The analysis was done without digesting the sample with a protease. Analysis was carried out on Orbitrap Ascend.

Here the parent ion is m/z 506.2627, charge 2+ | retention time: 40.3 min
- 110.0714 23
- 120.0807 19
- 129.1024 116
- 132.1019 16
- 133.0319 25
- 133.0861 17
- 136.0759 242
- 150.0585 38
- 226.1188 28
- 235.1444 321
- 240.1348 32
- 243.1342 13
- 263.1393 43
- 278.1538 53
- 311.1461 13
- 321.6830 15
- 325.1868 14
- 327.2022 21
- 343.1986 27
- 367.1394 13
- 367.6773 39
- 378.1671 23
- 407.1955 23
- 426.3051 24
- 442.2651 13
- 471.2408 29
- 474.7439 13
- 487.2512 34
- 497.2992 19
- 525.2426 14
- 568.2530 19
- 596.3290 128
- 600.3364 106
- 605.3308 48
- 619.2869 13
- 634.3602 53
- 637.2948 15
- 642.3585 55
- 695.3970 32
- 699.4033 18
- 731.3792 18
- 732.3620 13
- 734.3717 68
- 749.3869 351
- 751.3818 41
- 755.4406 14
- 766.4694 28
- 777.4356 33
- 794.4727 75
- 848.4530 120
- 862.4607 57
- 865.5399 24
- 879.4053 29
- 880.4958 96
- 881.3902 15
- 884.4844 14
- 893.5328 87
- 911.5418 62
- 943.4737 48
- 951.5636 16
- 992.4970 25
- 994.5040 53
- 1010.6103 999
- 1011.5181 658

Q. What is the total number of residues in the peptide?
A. Peptide length = 8 residues.

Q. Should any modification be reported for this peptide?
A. No modification to report.

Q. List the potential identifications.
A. YVDKVEKM
Chance of being right: 0.99
Competing matches: none

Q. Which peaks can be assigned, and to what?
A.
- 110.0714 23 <?>
- 120.0807 19 <?>
- 129.1024 116 <?>
- 132.1019 16 <?>
- 133.0319 25 <?>
- 133.0861 17 <?>
- 136.0759 242 <imm. Y>
- 150.0585 38 <y(1)>
- 226.1188 28 <?>
- 235.1444 321 <a(2)>
- 240.1348 32 <?>
- 243.1342 13 <?>
- 263.1393 43 <b(2)>
- 278.1538 53 <y(2)>
- 311.1461 13 <?>
- 321.6830 15 <?>
- 325.1868 14 <?>
- 327.2022 21 <?>
- 343.1986 27 <VDK internal>
- 367.1394 13 <?>
- 367.6773 39 <?>
- 378.1671 23 <b(3)>
- 407.1955 23 <y(3)>
- 426.3051 24 <?>
- 442.2651 13 <VDKV internal>
- 471.2408 29 <?>
- 474.7439 13 <?>
- 487.2512 34 <?>
- 497.2992 19 <?>
- 525.2426 14 <?>
- 568.2530 19 <?>
- 596.3290 128 <?>
- 600.3364 106 <?>
- 605.3308 48 <b(5)>
- 619.2869 13 <?>
- 634.3602 53 <y(5)>
- 637.2948 15 <?>
- 642.3585 55 <?>
- 695.3970 32 <?>
- 699.4033 18 <?>
- 731.3792 18 <y(6)-H2O>
- 732.3620 13 <y(6)-NH3>
- 734.3717 68 <b(6)>
- 749.3869 351 <y(6)>
- 751.3818 41 <?>
- 755.4406 14 <?>
- 766.4694 28 <?>
- 777.4356 33 <?>
- 794.4727 75 <?>
- 848.4530 120 <y(7)>
- 862.4607 57 <b(7)>
- 865.5399 24 <?>
- 879.4053 29 <?>
- 880.4958 96 <?>
- 881.3902 15 <?>
- 884.4844 14 <?>
- 893.5328 87 <?>
- 911.5418 62 <?>
- 943.4737 48 <?>
- 951.5636 16 <?>
- 992.4970 25 <?>
- 994.5040 53 <?>
- 1010.6103 999 <?>
- 1011.5181 658 <p>

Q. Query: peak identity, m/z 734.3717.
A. The peak at m/z 734.3717 is assigned to b(6), which represents the first 6 residues (YVDKVE), charge 1+.

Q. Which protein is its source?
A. Angiomotin (AMOT, Q4VCS5), residues 599 to 606.

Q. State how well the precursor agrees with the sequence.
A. The deviation from the calculated m/z of 506.2626 is +0.2 ppm.

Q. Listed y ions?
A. y1, y2, y3, y5, y6 and y7.